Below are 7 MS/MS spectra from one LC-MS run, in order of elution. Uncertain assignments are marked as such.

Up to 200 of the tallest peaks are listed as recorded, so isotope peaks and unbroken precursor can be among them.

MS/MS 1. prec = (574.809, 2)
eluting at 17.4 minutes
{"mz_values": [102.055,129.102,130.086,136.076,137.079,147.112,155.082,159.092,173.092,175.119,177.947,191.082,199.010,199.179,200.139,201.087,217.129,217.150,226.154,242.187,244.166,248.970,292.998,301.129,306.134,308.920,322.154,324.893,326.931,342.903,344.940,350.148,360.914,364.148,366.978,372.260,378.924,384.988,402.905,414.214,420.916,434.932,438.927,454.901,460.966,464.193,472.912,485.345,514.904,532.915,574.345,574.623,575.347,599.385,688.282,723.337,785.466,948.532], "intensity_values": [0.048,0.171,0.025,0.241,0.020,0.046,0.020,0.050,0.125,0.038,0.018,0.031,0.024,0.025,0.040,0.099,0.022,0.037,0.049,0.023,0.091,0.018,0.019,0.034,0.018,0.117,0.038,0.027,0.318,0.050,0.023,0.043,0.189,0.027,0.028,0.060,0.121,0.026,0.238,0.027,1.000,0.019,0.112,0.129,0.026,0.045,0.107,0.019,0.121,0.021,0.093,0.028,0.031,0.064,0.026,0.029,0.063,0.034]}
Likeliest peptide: AEYWNIKPK - very high
Monoisotopic mass: 1147.6026 Da | Backbone bonds with an ion: 7 of 8 | Protein match: Uncharacterized protein (H312_01102, A0A059F3G4) | Protein positions: 86-94
Fragment annotation: E immonium at 102.055, y1-H2O at 129.102, y1-NH3 at 130.086, Y immonium at 136.076, Y immonium 13C at 137.079, y1 at 147.112, W immonium at 159.092, a2 at 173.092, b2 at 201.087, y2-H2O at 226.154, y2 at 244.166, b3 at 364.148, y3 at 372.260, internal WNI at 414.214, internal YWN at 464.193, y4 at 485.345, y5 at 599.385, y6 at 785.466, y7 at 948.532

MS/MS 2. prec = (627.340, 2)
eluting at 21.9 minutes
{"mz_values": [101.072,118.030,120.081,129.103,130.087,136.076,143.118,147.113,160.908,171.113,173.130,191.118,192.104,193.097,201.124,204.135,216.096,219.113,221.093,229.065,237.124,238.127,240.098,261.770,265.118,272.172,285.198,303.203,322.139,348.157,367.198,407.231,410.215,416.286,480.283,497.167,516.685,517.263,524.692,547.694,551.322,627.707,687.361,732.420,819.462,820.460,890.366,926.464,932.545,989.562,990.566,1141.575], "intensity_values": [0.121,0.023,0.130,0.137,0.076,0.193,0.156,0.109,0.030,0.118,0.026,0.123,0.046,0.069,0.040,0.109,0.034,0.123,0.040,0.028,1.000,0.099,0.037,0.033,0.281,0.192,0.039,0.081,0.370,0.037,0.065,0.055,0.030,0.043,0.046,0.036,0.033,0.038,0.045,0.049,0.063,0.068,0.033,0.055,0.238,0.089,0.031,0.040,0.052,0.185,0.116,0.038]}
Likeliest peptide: TYGISTTNIVGK - very high
Monoisotopic mass: 1252.6663 Da | Backbone bonds with an ion: 8 of 11 | Protein match: ethanolamine-phosphate cytidylyltransferase (H312_03521, A0A059EW26) | Protein positions: 107-118
Fragment annotation: y1-H2O at 129.103, y1-NH3 at 130.087, Y immonium at 136.076, internal GI-CO at 143.118, y1 at 147.113, internal GI at 171.113, internal IS-CO at 173.130, internal YG-CO at 193.097, internal IS at 201.124, y2 at 204.135, internal TN at 216.096, internal YG at 221.093, a2 at 237.124, a2 13C at 238.127, b2 at 265.118, y3 at 303.203, b3 at 322.139, y4 at 416.286, y7 at 732.420, y8 at 819.462, y8 13C at 820.460, y9 at 932.545, y10 at 989.562, y10 13C at 990.566

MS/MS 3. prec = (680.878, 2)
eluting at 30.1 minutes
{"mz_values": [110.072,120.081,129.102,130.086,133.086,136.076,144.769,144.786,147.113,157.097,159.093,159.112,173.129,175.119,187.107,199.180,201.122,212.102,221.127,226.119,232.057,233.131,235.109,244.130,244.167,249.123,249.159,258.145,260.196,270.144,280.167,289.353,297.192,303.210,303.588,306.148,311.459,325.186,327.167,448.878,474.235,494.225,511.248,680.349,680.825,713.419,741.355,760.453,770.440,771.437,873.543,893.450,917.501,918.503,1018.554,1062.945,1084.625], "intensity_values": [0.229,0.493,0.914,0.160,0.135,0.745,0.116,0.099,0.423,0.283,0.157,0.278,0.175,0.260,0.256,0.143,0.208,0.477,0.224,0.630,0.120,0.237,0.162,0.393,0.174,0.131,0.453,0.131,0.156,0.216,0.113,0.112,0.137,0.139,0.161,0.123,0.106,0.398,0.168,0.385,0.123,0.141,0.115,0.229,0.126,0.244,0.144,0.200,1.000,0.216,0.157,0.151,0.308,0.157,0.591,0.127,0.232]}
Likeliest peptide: GVSVTFGPNELIK - very high
Monoisotopic mass: 1359.7398 Da | Backbone bonds with an ion: 8 of 12 | Protein match: Serine/threonine-protein phosphatase (H312_00179, A0A059F6B8) | Protein positions: 221-233
Fragment annotation: F immonium at 120.081, a2 at 129.102, y1-NH3 at 130.086, y1 at 147.113, b2 at 157.097, internal VS-CO at 159.112, internal VT-CO at 173.129, internal VS at 187.107, internal VT at 201.122, internal PN at 212.102, internal TF-CO at 221.127, b3-H2O at 226.119, b3 at 244.130, internal TF at 249.123, y2 at 260.196, b4-H2O at 325.186, y6 at 713.419, y7 at 770.440, y7 13C at 771.437, y8 at 917.501, y8 13C at 918.503, y9 at 1018.554

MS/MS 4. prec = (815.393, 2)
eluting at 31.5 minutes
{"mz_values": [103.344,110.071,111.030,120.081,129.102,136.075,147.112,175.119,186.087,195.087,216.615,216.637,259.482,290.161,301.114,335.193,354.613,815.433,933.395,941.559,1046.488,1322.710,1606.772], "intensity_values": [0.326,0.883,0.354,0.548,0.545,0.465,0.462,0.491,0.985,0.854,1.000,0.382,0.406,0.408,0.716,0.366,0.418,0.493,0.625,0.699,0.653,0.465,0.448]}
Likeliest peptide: NADLAVLDAFGC[Carbamidomethyl]AHR - high
Monoisotopic mass: 1628.7729 Da | Backbone bonds with an ion: 5 of 14 | Protein match: Phosphoglycerate kinase (H312_01407, A0A059F261) | Protein positions: 125-139
Fragment annotation: H immonium at 110.071, F immonium at 120.081, y1 at 175.119, b2 at 186.087, b3 at 301.114, y8 at 933.395, y9 at 1046.488

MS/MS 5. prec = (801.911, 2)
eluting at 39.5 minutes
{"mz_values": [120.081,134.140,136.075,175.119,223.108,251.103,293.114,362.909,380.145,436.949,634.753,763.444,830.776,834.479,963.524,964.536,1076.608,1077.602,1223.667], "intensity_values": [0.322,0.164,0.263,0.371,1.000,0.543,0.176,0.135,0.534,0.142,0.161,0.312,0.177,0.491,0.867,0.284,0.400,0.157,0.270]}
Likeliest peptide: SYEFIEATFVQLR - very high
Monoisotopic mass: 1601.8090 Da | Backbone bonds with an ion: 7 of 12 | Protein match: Uncharacterized protein (H312_00432, A0A059F4P1) | Protein positions: 62-74
Fragment annotation: F immonium at 120.081, Y immonium at 136.075, y1 at 175.119, a2 at 223.108, b2 at 251.103, internal YE at 293.114, b3 at 380.145, y6 at 763.444, y7 at 834.479, y8 at 963.524, y8 13C at 964.536, y9 at 1076.608, y9 13C at 1077.602, y10 at 1223.667

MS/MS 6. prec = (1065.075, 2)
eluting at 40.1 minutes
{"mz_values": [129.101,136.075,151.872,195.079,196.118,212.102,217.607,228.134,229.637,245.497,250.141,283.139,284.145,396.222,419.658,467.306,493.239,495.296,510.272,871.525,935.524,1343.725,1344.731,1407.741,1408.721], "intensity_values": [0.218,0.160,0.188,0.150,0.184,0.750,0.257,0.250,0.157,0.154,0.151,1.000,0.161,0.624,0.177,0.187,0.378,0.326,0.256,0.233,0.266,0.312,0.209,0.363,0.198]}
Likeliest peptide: LNPNALVC[Carbamidomethyl]QALTVM[Oxidation]NTIIK - low
Fragment annotation: y1-H2O at 129.101, b2 at 228.134, internal PNA at 283.139, internal PNA 13C at 284.145, internal PNAL at 396.222, b5-NH3 at 493.239, internal PNALV at 495.296, b5 at 510.272, y8-CH4SO at 871.525, y8 at 935.524, y12 at 1407.741

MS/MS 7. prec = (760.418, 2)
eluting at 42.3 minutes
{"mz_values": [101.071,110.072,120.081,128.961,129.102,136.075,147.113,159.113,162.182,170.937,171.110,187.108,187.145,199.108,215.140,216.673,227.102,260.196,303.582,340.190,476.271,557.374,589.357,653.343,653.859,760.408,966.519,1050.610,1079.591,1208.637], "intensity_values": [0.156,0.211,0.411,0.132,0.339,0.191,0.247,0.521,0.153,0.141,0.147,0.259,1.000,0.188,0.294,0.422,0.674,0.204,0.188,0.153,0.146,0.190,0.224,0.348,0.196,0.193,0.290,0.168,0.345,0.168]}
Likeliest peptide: TIPELETFISELK - very high
Monoisotopic mass: 1518.8181 Da | Backbone bonds with an ion: 8 of 12 | Protein match: Ribosomal protein L29 (H312_02548, A0A059EZB9) | Protein positions: 12-24
Fragment annotation: F immonium at 120.081, y1-H2O at 129.102, y1 at 147.113, a2 at 187.145, internal PE-CO at 199.108, b2 at 215.140, internal PE at 227.102, y2 at 260.196, y4 at 476.271, y5 at 589.357, y11^2 at 653.343, y8 at 966.519, y9 at 1079.591, y10 at 1208.637

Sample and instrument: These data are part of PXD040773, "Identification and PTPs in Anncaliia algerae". Material from Anncaliia algerae was analysed. Proteins were proteolysed with trypsin. Peptides were fragmented with HCD and the spectra were recorded on Q Exactive HF.